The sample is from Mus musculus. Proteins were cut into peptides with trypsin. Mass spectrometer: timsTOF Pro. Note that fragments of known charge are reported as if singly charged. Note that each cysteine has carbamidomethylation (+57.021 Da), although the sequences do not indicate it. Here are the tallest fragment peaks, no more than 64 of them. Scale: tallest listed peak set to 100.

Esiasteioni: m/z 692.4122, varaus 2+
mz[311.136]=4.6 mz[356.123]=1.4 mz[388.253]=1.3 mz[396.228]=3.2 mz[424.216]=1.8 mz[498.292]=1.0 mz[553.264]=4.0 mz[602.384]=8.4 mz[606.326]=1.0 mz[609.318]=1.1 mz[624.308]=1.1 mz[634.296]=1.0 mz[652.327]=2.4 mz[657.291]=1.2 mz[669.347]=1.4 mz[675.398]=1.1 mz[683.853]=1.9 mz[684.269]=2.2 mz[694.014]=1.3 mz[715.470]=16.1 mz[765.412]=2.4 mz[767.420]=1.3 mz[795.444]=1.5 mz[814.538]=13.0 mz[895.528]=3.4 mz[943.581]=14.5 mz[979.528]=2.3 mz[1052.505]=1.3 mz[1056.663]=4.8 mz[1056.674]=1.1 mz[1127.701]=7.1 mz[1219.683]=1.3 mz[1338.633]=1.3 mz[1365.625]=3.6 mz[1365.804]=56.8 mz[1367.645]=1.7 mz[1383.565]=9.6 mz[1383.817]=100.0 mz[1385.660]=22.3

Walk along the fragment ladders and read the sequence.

The precursor, m/z 692.4122 with charge state 2+, has neutral mass 1382.810 Da.

y series read C-terminus first; origin at water plus a proton (19.018):
y 388.253: +369.235 = an unresolved gap
y 602.384: +214.131 = a gap consistent with L/I + T
y 715.470: +113.086 = L/I
y 814.538: +99.068 = V
y 943.581: +129.043 = E
y 1056.663: +113.082 = L/I
y 1127.701: +71.038 = A
From the last y ion up to MH+: 256.12 = possibly Q + Q

These steps get as far as {256.12}ALEVL{214.131}{369.235}, leaving the gaps open. I and L are not distinguished.

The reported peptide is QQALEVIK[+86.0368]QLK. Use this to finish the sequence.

Gap 256.12 -> QQ (256.117)
Gap 214.131 -> K[+86.0368] (214.132)
Gap 369.235 -> QLK (369.238)
Calculated mass 1382.813 Da; observed 1382.810 Da.

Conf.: 90%
Identified fragments:
ion	m/z
y3	388.253
y4	602.384
y5	715.470
y6	814.538
y7	943.581
y8	1056.663
y9	1127.701
b3-NH3	311.136
b4-NH3	424.216
b5-NH3	553.264
b6-NH3	652.327
b7-NH3	765.412
p	1383.817